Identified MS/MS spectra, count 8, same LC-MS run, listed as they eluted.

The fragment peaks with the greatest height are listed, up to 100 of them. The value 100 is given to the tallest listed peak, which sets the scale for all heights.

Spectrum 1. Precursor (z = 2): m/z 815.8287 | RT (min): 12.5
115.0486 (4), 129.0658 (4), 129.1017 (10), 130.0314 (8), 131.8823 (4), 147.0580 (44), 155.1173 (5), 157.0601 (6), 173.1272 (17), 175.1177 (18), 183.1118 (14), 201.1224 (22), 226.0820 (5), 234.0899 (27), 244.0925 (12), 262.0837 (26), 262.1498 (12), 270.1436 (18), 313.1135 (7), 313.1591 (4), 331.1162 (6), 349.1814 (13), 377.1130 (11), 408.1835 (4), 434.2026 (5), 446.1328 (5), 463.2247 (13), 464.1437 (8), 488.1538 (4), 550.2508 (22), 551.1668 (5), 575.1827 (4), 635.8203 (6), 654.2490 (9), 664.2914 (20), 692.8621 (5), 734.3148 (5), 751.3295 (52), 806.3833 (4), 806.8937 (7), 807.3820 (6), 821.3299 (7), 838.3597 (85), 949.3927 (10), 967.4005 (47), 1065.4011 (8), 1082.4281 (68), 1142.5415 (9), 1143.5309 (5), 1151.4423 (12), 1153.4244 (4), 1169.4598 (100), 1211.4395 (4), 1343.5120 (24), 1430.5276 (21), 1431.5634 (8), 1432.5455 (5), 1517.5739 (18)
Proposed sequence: ISSC[+71.0371]SDESSNSNSSR - 90%
Protein: Ankyrin repeat domain-containing protein 17 (ANKRD17, O75179) | Residues: 1619-1633 | Observed mass: 1629.643 Da
Ions assigned:
- a2, 173.1272
- y1, 175.1177
- b2-18, 183.1118
- b2, 201.1224
- internal SC[+71.0371]-28, 234.0899
- internal SC[+71.0371], 262.0837
- y2, 262.1498
- b3-18, 270.1436
- y3, 349.1814
- internal C[+71.0371]SD, 377.1130
- y4, 463.2247
- internal SC[+71.0371]SD, 464.1437
- y5, 550.2508
- y6, 664.2914
- y7, 751.3295
- y8-17, 821.3299
- y8, 838.3597
- y9-18, 949.3927
- y9, 967.4005
- y10-17, 1065.4011
- y10, 1082.4281
- y11-18, 1151.4423
- y11, 1169.4598
- y12, 1343.5120
- y13, 1430.5276
- y14, 1517.5739

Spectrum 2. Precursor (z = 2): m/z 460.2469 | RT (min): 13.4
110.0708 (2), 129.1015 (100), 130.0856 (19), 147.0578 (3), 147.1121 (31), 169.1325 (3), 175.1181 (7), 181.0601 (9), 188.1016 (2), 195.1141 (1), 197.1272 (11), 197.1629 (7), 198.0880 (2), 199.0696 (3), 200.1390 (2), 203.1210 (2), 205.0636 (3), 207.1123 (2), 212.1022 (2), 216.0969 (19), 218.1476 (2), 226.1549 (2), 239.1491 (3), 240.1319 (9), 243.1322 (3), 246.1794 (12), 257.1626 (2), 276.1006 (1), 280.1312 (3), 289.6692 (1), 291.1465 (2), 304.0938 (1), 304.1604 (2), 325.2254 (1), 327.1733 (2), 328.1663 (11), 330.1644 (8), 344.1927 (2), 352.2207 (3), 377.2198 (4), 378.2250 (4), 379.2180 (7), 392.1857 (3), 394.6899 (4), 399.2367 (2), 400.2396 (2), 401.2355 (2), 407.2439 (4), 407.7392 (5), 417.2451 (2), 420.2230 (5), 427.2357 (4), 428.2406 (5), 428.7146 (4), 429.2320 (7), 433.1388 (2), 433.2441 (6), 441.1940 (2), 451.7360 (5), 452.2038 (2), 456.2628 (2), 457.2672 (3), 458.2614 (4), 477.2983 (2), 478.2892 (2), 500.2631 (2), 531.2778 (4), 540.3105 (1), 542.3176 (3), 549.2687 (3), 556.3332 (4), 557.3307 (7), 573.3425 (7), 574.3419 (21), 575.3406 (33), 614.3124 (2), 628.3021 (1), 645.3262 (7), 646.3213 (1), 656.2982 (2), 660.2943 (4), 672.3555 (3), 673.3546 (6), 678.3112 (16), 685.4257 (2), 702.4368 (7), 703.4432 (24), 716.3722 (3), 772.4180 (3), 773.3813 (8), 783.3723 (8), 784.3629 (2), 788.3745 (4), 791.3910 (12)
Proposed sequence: KIEEC[+71.0371]VK - 90%
Protein: Large ribosomal subunit protein mL66 (MRPS18A, Q9NVS2) | Residues: 114-120 | Observed mass: 918.479 Da
Ions assigned:
- y1-18, 129.1015
- y1-17, 130.0856
- y1, 147.1121
- y2, 246.1794
- y3, 420.2230
- p-17^2, 451.7360
- b4, 500.2631
- y4, 549.2687
- b5-18, 656.2982
- y5-18, 660.2943
- y5, 678.3112
- b6, 773.3813
- y6, 791.3910
Likely interfering peptide: SQKPVMVK, 2+, precursor 458.77. Ions: b2 216.0969, b3 344.1927, y3 377.2198, b5 540.3105, y5 573.3425

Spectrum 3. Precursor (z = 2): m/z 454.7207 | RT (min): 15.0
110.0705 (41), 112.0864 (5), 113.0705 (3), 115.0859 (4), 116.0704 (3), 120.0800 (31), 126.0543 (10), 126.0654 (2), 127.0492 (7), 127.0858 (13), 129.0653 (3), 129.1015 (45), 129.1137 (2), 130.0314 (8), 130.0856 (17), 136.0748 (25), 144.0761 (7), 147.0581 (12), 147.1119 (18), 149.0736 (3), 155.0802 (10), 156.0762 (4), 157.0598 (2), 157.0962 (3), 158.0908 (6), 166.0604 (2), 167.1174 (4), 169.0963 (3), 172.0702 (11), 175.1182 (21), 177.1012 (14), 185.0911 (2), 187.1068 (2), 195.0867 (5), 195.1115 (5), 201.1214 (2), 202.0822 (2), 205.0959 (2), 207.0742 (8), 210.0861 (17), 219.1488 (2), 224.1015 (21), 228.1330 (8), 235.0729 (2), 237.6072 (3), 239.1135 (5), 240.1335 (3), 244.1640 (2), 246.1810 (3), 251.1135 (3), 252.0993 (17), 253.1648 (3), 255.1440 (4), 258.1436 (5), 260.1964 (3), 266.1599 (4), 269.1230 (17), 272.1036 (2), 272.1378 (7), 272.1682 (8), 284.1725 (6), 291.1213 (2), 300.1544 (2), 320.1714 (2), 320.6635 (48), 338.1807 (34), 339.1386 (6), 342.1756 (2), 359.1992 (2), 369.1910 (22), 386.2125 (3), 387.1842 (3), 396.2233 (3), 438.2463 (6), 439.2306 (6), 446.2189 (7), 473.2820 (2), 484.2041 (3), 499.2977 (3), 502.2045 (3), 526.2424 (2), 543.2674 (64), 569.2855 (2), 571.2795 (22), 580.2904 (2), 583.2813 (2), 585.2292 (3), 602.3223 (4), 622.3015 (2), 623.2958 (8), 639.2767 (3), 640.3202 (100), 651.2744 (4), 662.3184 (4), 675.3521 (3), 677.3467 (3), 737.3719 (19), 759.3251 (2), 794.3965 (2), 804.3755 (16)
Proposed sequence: NGPPPC[+71.0371]PR - 90%
Protein: Host cell factor 1 (HCFC1, P51610) | Residues: 130-137 | Observed mass: 907.427 Da
Ions assigned:
- imm. R-17, 112.0864
- imm. R, 129.1137
- a2, 144.0761
- y1-17, 158.0908
- b2, 172.0702
- y1, 175.1182
- b3-18, 251.1135
- b3-17, 252.0993
- y2-17, 255.1440
- b3, 269.1230
- y4^2, 272.1378
- y2, 272.1682
- y5^2, 320.6635
- y6^2, 369.1910
- y3, 446.2189
- y4-17, 526.2424
- y4, 543.2674
- y5-17, 623.2958
- y5, 640.3202
- y6, 737.3719
- y7, 794.3965

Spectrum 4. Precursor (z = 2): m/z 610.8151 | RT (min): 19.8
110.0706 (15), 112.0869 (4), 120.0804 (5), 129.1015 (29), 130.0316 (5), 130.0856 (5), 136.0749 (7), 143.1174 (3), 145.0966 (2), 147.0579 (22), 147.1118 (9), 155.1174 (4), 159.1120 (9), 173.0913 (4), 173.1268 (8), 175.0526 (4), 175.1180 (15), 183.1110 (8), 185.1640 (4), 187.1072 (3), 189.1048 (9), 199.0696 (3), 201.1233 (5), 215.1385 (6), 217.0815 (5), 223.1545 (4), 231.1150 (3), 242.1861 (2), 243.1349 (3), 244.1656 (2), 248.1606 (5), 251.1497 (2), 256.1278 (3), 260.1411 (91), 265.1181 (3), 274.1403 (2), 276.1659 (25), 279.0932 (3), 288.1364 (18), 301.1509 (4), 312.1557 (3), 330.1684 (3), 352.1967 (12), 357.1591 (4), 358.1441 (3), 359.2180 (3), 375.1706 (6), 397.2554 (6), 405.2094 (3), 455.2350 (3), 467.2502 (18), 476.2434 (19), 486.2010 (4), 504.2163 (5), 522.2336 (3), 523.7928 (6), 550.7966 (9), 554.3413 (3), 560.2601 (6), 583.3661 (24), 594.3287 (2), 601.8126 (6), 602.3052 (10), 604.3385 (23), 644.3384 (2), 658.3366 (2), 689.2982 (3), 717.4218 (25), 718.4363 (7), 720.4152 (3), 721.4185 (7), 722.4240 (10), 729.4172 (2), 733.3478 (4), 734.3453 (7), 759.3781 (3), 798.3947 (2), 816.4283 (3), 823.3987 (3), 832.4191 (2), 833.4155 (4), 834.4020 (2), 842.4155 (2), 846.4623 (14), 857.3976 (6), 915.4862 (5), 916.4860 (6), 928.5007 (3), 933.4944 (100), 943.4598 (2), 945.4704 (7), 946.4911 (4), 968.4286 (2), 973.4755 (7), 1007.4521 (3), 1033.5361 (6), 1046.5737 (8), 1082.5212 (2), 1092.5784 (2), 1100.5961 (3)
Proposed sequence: C[+71.0371]ISELKAETR - 90%
Protein: Nuclear mitotic apparatus protein 1 (NUMA1, Q14980) | Residues: 735-744 | Observed mass: 1219.616 Da
Ions assigned:
- imm. R-17, 112.0869
- a1, 147.0579
- internal IS-28, 173.1268
- y1, 175.1180
- internal IS-18, 183.1110
- internal SE-18, 199.0696
- internal IS, 201.1233
- internal EL-28, 215.1385
- internal SE, 217.0815
- internal LK, 242.1861
- internal EL, 243.1349
- a2, 260.1411
- y2, 276.1659
- b2, 288.1364
- b3-18, 357.1591
- y6^2, 359.2180
- b3, 375.1706
- y3, 405.2094
- y8^2, 467.2502
- y4, 476.2434
- b4-18, 486.2010
- b4, 504.2163
- y9^2, 523.7928
- p-18^2, 601.8126
- p-17^2, 602.3052
- y5, 604.3385
- y6, 717.4218
- b7, 816.4283
- y7, 846.4623
- y8-18, 915.4862
- y8, 933.4944
- b8, 945.4704
- y9, 1046.5737

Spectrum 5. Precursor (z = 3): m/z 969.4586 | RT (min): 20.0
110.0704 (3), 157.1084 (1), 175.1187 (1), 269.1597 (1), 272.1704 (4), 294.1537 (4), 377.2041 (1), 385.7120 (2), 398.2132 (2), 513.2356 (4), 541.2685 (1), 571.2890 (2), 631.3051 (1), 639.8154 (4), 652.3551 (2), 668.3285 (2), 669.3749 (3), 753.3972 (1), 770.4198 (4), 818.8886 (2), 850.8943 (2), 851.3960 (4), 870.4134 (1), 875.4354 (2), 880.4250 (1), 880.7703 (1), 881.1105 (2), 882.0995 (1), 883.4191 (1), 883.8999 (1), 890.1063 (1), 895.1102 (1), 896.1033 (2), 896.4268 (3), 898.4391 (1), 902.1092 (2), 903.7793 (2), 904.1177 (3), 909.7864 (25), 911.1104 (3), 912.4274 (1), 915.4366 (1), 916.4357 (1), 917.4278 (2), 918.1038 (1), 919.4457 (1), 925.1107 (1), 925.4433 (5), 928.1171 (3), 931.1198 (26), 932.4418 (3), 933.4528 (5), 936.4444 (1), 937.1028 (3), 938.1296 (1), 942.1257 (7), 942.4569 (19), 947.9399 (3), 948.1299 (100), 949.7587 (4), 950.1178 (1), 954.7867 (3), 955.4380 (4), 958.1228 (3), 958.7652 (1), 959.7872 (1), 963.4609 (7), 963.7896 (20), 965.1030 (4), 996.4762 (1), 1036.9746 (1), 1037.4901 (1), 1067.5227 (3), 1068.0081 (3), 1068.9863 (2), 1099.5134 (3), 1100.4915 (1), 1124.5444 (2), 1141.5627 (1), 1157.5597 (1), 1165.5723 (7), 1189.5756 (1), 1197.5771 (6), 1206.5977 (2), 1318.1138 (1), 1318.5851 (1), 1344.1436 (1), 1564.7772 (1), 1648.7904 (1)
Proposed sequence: DSPGRPVPVATETSSM(ox)HGANETPSGRPR - 90%
Elemental formula: C118H192N40O44S | Protein: Transforming acidic coiled-coil-containing protein 3 (TACC3, Q9Y6A5) | Residues: 569-596 | Observed mass: 2905.354 Da
Ions assigned:
- imm. H, 110.0704
- y1-18, 157.1084
- y1, 175.1187
- y2, 272.1704
- y7-17^2, 377.2041
- y7^2, 385.7120
- internal SPGR, 398.2132
- b5, 513.2356
- y11^2, 571.2890
- y12-17^2, 631.3051
- y12^2, 639.8154
- y6-17, 652.3551
- y6, 669.3749
- y7-17, 753.3972
- y7, 770.4198
- y16-64^2, 818.8886
- y16^2, 850.8943
- y16^2 iso1, 851.3960
- b17^2, 883.4191
- y26^3, 902.1092
- y27^3, 931.1198
- p-64^3, 948.1299
- p-18^3, 963.4609
- p-17^3, 963.7896
- y9-17, 996.4762
- y10-17, 1067.5227
- b21^2, 1068.9863
- y21^2, 1099.5134
- y11-17, 1124.5444
- y11, 1141.5627
- y23-64^2, 1165.5723
- b12-17, 1189.5756
- y23^2, 1197.5771
- b12, 1206.5977
- b26^2, 1318.1138
- y26-17^2, 1344.1436

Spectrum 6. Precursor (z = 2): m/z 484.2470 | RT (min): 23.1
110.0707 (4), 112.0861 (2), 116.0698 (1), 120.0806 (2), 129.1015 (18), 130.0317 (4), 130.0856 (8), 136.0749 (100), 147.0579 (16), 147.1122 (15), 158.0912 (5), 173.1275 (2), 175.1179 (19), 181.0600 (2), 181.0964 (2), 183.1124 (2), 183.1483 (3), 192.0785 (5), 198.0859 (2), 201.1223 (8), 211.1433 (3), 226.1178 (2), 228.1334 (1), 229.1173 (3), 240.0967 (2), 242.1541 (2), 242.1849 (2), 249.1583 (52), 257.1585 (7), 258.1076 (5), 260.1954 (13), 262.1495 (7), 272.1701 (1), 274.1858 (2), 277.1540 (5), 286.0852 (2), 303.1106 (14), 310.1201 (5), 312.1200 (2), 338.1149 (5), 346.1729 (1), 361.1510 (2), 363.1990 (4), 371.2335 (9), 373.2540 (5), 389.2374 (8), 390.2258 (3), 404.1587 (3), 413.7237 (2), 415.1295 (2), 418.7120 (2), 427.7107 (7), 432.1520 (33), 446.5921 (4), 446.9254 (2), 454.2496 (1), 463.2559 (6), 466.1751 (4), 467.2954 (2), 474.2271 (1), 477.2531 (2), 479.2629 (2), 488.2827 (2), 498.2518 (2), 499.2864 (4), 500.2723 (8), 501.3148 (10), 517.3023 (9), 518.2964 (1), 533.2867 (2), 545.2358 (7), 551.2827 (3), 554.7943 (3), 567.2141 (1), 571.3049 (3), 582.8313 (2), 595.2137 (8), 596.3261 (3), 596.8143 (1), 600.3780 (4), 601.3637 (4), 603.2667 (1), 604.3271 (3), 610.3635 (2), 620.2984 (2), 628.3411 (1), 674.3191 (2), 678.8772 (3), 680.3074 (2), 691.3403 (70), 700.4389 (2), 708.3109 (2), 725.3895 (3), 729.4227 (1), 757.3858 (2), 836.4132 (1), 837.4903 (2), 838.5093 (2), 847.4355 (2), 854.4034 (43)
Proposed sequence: LYC[+71.0371]QELK - 90%
Protein: Guanine nucleotide-binding protein-like 3 (GNL3, Q9BVP2) | Residues: 129-135 | Observed mass: 966.479 Da
Ions assigned:
- y1-18, 129.1015
- y1-17, 130.0856
- imm. Y, 136.0749
- y1, 147.1122
- internal QE-18, 240.0967
- y2-18, 242.1849
- a2, 249.1583
- internal QE, 258.1076
- y2, 260.1954
- b2, 277.1540
- internal C[+71.0371]Q, 303.1106
- internal YC[+71.0371]-28, 310.1201
- internal YC[+71.0371], 338.1149
- y5^2, 346.1729
- y3, 389.2374
- y6^2, 427.7107
- internal C[+71.0371]QE, 432.1520
- internal YC[+71.0371]Q, 466.1751
- y4-18, 499.2864
- y4-17, 500.2723
- internal C[+71.0371]QEL, 545.2358
- internal YC[+71.0371]QE, 595.2137
- y5-17, 674.3191
- y5, 691.3403
- y6, 854.4034

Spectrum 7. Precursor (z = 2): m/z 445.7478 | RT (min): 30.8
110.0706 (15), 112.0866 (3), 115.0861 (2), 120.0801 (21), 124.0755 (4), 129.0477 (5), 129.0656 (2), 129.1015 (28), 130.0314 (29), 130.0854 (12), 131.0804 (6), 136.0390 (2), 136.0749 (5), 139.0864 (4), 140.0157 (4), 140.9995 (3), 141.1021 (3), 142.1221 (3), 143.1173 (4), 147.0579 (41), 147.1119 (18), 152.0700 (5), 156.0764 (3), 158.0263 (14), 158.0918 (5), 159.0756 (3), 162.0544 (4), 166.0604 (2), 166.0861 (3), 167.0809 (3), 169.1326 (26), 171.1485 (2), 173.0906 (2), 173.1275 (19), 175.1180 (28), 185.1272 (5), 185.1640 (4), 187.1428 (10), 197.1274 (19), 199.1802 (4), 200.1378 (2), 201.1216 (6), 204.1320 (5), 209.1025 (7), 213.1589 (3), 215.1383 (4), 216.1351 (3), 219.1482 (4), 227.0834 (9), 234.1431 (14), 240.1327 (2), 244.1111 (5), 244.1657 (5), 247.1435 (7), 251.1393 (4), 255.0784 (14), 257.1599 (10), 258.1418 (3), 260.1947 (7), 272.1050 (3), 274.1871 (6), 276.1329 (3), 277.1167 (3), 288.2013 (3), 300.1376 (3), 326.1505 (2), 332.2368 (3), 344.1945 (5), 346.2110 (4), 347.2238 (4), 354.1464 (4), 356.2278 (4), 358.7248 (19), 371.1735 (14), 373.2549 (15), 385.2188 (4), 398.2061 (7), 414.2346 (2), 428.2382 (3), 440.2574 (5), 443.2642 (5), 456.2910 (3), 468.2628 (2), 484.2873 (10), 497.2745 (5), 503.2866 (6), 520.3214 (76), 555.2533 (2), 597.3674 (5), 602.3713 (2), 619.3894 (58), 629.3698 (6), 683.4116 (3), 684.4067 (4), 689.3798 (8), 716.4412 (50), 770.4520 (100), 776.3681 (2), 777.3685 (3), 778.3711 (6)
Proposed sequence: C[+71.0371]PVFVVR - 90%
Protein: pre-mRNA 3' end processing protein WDR33 (WDR33, Q9C0J8) | Residues: 120-126 | Observed mass: 889.481 Da
Ions assigned:
- imm. R-17, 112.0866
- imm. F, 120.0801
- a1, 147.0579
- y1-17, 158.0918
- y1, 175.1180
- a2, 244.1111
- y2-17, 257.1599
- b2, 272.1050
- y2, 274.1871
- internal PVF, 344.1945
- internal VFV, 346.2110
- y3-17, 356.2278
- y6^2, 358.7248
- b3, 371.1735
- y3, 373.2549
- internal PVFV, 443.2642
- y4, 520.3214
- y5, 619.3894
- y6, 716.4412

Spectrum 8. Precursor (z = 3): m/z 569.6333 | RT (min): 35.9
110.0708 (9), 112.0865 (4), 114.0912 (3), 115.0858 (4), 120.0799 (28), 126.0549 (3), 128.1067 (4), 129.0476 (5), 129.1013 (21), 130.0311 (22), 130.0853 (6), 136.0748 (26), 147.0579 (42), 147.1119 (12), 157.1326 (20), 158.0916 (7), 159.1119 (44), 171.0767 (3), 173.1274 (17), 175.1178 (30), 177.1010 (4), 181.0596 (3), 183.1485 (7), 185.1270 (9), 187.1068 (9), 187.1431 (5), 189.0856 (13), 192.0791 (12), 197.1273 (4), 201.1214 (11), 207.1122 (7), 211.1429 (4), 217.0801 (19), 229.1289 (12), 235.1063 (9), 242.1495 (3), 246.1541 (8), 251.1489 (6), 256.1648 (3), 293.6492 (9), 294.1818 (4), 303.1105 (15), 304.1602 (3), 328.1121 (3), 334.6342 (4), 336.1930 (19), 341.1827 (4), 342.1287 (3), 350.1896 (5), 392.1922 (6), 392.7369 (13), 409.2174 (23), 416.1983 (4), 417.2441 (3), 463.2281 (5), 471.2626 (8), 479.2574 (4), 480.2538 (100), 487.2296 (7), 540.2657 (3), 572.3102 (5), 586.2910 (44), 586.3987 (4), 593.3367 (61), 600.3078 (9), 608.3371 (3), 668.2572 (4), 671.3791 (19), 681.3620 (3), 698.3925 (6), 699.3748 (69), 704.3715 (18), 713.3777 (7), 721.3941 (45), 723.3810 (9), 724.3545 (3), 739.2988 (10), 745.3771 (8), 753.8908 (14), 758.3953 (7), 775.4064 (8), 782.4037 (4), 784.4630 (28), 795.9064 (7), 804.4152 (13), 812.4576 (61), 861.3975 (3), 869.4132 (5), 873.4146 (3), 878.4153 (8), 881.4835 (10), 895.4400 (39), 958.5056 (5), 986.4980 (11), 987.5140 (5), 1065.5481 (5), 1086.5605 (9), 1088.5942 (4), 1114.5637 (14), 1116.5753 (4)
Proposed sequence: VTNRDIIC[+71.0371]QIAYAR - 90%
Protein: Large ribosomal subunit protein uL18 (RPL5, P46777) | Residues: 55-68 | Observed mass: 1705.878 Da
Ions assigned:
- imm. R-17, 112.0865
- imm. Y, 136.0748
- internal IA-28, 157.1326
- y1-17, 158.0916
- a2, 173.1274
- y1, 175.1178
- internal IA, 185.1270
- b2, 201.1214
- internal AY-28, 207.1122
- y2-17, 229.1289
- internal AY, 235.1063
- internal QI, 242.1495
- y2, 246.1541
- b5^2, 293.6492
- internal C[+71.0371]Q, 303.1105
- b6-18^2, 341.1827
- b6^2, 350.1896
- y3-17, 392.1922
- y3, 409.2174
- y4-17, 463.2281
- b4, 471.2626
- y4, 480.2538
- internal C[+71.0371]QIA, 487.2296
- b5, 586.2910
- y5, 593.3367
- a6, 671.3791
- b6-18, 681.3620
- b6, 699.3748
- y6-17, 704.3715
- y6, 721.3941
- y12-17^2, 745.3771
- y12^2, 753.8908
- a7, 784.4630
- y13-17^2, 795.9064
- y13^2, 804.4152
- b7, 812.4576
- y7-17, 878.4153
- y7, 895.4400
- a8, 958.5056
- b8, 986.4980
- a9, 1086.5605
- b9, 1114.5637

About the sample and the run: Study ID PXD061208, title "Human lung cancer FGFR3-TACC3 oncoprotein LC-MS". The biological material was derived from Homo sapiens. RIPA lysis, anti-FLAG M2 bead immunoprecipitation, FASP trypsin digestion; nanoLC (C18, 60 min gradient) on Orbitrap Exploris 480 with FAIMS (-40/-60 V), DDA HCD, label-free. Sample conditions: strain: A549; material: cell lysate immunoprecipitate; extract: anti-FLAG immunoprecipitation. Proteins were digested with trypsin. Spectra were recorded on Orbitrap Exploris 480 using HCD fragmentation.